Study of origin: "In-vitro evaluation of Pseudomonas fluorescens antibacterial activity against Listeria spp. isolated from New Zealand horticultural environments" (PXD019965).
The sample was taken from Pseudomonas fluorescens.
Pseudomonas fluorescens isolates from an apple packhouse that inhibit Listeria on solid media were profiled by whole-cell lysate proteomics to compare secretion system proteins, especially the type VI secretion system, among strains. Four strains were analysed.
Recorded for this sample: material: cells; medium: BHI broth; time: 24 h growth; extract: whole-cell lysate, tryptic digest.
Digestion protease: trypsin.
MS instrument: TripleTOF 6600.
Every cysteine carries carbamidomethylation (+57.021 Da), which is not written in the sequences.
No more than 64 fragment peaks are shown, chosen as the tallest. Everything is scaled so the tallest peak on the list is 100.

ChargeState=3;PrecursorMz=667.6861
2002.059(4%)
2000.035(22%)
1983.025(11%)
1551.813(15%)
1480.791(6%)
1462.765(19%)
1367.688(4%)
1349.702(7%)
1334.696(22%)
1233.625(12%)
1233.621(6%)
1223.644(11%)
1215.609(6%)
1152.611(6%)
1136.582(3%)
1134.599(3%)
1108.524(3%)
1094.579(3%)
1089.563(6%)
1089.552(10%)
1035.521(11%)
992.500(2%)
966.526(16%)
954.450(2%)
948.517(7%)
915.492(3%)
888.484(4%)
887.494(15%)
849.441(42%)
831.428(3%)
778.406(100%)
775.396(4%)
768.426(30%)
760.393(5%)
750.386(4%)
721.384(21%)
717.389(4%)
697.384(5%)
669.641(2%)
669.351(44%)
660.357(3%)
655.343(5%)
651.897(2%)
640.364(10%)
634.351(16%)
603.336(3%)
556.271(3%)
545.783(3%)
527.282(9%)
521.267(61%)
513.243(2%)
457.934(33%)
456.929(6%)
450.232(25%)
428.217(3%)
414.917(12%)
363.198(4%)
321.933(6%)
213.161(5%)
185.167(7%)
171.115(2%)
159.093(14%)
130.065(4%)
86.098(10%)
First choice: IVADQIGAPTWAGSIASSTR
Estimated confidence: very high, 99%
Modifications: none
Backbone bonds with an ion: 13 of 19
Protein match: dTDP-4-dehydrorhamnose reductase (rfbD, A0A5E6MXH6)
Position in protein: 174-193
Protein's organism: Pseudomonas fluorescens
Order not fixed by the main ion series: I1-V2, A3-Q5, P9-T10, S18-R20
Peaks accounted for: 778.406 -> y8; 521.267 -> y5; 849.441 -> y9; 768.426 -> b8; 450.232 -> y4; 721.384 -> y7; 1462.765 -> b15-H2O; 634.351 -> y6; 966.526 -> b10; 1551.813 -> b16; 159.093 -> imm. W; 1035.521 -> y10; 1223.644 -> b12; 640.364 -> b6; 86.098 -> imm. L/I; 527.282 -> b5; 948.517 -> b10-H2O; 185.167 -> a2; 1152.611 -> b11; 1233.621 -> y12; 1480.791 -> b15; 1215.609 -> y12-H2O; 213.161 -> b2; 697.384 -> b7; 760.393 -> y8-H2O; 363.198 -> y3; 1367.688 -> b14; 1134.599 -> b11-H2O; 831.428 -> y9-H2O; 428.217 -> internal ADQI; 513.243 -> internal PTWAG